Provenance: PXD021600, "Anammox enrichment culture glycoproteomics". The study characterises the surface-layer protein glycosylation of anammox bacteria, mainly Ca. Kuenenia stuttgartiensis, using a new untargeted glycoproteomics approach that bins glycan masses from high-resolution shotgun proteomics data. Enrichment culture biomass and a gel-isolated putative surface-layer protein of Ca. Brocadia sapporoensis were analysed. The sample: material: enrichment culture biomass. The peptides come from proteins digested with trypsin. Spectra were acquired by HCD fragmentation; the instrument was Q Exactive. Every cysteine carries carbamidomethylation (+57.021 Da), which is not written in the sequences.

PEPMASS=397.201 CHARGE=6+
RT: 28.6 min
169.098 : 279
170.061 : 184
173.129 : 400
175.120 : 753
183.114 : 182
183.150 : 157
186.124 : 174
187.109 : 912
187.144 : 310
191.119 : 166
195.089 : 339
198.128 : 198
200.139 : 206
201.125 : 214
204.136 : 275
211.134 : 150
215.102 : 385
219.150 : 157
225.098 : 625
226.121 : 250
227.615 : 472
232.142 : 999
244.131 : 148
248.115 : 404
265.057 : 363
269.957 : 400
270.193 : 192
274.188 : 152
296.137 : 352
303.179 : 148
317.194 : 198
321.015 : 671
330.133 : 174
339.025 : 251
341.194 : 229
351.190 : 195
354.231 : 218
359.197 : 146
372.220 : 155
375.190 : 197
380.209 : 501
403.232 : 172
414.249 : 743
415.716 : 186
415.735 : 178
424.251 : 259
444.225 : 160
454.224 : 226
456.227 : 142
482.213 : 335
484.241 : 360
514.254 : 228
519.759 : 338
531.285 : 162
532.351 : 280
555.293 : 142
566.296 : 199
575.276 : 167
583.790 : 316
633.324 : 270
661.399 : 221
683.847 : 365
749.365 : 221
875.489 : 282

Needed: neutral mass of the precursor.
2377.162 Da. Working: subtract the proton mass 1.00728 from the m/z, then multiply by 6.

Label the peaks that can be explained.
y1 +R	175.12
y2 +G	232.14
y4 +PD	444.23
y6(2+) +TR	351.19
y8(2+) +HE	484.24
y9(2+) +A	519.76
y10(2+) +Q	583.79
y11(2+) +V	633.32
y12(2+) +T	683.85
b2 +HS	225.10
b3 +A	296.14
b4 +W	482.21
y10-17(2+)	575.28
a4	454.22

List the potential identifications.
HSAWISSDKTVQAHETRPDGR, 0.99